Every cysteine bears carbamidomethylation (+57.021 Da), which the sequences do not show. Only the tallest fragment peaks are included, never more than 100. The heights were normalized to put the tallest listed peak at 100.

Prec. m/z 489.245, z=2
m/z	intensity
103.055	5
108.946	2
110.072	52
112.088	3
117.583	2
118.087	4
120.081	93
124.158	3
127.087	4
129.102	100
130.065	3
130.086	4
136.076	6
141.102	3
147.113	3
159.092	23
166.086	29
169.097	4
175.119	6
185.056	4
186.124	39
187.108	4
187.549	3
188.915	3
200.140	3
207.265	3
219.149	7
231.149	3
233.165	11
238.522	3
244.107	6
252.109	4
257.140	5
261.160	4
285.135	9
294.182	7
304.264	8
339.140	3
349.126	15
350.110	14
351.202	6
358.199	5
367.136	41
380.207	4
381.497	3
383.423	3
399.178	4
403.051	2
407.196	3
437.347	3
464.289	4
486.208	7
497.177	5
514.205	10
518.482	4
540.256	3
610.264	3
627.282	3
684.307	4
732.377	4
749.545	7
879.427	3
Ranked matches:
  DNHFLGKF 0.98
Bonds covered: 5 of 7
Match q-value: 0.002
Precursor neutral mass: 976.475 Da
Stretches of unproven order: D1-H3
Marked peaks:
  110.072 imm H
  120.081 imm F
  166.086 y1
  186.124 int(GK)
  233.165 int(FL-CO)
  252.109 int(NH)
  257.140 int(HF-CO)
  261.160 int(FL)
  285.135 int(HF)
  294.182 y2
  339.140 a3
  349.126 b3-H2O
  350.110 b3-NH3
  351.202 y3
  367.136 b3
  399.178 int(NHF)
  464.289 y4
  486.208 a4
  497.177 b4-NH3
  514.205 b4
  610.264 b5-NH3
  684.307 b6

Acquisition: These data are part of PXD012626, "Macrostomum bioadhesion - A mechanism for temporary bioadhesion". Material from Macrostomum lignano was analysed. Recorded for this sample: strain: DV1. Digested with trypsin. Run on Q Exactive, fragmented with HCD.